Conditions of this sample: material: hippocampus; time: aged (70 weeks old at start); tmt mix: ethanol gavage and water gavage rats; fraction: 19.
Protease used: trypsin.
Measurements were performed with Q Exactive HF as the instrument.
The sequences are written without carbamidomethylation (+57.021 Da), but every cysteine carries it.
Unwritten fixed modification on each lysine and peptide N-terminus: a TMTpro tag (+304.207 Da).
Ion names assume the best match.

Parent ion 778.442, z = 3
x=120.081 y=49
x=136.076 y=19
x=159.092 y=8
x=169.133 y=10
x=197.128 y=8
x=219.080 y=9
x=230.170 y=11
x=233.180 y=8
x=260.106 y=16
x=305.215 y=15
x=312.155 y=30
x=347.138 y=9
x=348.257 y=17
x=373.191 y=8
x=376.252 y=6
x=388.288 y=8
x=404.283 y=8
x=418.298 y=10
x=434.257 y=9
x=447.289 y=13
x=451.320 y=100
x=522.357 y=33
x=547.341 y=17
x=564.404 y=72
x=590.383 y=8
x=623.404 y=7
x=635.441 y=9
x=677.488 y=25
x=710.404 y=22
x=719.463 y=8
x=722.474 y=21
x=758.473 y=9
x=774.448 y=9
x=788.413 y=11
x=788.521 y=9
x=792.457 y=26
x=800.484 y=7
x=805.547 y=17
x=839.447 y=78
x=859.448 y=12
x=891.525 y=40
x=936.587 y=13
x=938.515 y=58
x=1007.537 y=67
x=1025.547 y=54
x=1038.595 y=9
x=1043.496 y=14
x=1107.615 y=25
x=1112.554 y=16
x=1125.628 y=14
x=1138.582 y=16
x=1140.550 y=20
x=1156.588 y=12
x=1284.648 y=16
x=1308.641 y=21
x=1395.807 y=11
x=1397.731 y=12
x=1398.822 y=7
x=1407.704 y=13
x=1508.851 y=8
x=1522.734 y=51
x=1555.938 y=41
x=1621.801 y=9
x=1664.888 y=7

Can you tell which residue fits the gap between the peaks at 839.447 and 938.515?
The spacing of 99.068 matches valine (V), whose residue mass is 99.068.

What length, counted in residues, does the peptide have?
Its length is 14 residues.

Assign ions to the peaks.
136.076  immonium Y
219.080  internal SM
260.106  internal MQ
305.215  intact tag
347.138  internal SMQ
373.191  internal MQL
434.257  b1
451.320  y1
547.341  b2
564.404  y2
677.488  y3
710.404  b3
788.521  y4-NH3
805.547  y4
839.447  b4
936.587  y5
938.515  b5
1007.537  b6-H2O
1025.547  b6
1138.582  b7-H2O
1156.588  b7
1284.648  b8
1395.807  y9
1397.731  b9

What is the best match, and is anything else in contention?
EIYEVSMQLMQILK
Probability correct: 99%

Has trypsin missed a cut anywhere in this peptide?
No, none.

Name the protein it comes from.
FRY microtubule binding protein (Fry, A0A096MKB4), residues 1316 to 1329.

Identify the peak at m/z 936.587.
The identity of the m/z 936.587 peak is y5: the last 5 residues (MQILK), charge 1+.

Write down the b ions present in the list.
b1, b2, b3, b4, b5, b6, b7, b8 and b9.